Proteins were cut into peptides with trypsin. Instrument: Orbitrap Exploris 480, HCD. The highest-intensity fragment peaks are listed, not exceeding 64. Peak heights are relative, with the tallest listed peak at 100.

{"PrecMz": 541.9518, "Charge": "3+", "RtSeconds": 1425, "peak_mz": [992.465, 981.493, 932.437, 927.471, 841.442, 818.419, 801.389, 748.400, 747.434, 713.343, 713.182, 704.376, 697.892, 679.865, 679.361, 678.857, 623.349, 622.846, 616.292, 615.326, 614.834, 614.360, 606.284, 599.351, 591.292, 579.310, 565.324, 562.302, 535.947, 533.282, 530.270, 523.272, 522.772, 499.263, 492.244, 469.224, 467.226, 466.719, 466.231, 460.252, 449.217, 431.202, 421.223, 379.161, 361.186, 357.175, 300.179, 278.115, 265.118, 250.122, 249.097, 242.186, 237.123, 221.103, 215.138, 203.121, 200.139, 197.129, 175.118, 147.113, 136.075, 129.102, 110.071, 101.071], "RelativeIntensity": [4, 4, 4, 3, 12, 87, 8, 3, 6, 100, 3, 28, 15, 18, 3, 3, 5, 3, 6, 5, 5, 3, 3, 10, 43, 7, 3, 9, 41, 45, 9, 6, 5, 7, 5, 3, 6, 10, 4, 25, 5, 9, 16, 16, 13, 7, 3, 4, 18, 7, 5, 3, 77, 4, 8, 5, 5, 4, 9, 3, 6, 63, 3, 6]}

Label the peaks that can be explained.
147.11 = y1 +K, 250.12 = y2 +C, 449.22 = y4 +AQ, 562.30 = y5 +L, 565.32 = y10^2, 622.85 = y11^2 +D, 679.87 = y12^2 +N, 748.40 = y13^2 +H, 499.26 = y13^3, 129.10 = y1-18, 249.10 = b2-17, 431.20 = b7-17^2, 932.44 = b8-17, 466.23 = b8-18^2, 466.72 = b8-17^2, 522.77 = b9-18^2, 579.31 = b10-18^2, 614.83 = b11-18^2, 615.33 = b11-17^2, 678.86 = b12-18^2, 679.36 = b12-17^2, 101.07 = a1, 535.95 = parent-18^3, 110.07 = immonium H, 523.27 = b9-18^2 iso1

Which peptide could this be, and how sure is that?
1) QHNDRINAILAQCK, very high, 99%
Looks chimeric with: TYNLMVGER, charge 2, m/z 541.77; its peaks: 175.12 = y1, 265.12 = b2, 361.19 = y3, 379.16 = b3, 460.25 = y4, 492.24 = b4, 591.29 = y5, 704.38 = y6, 818.42 = y7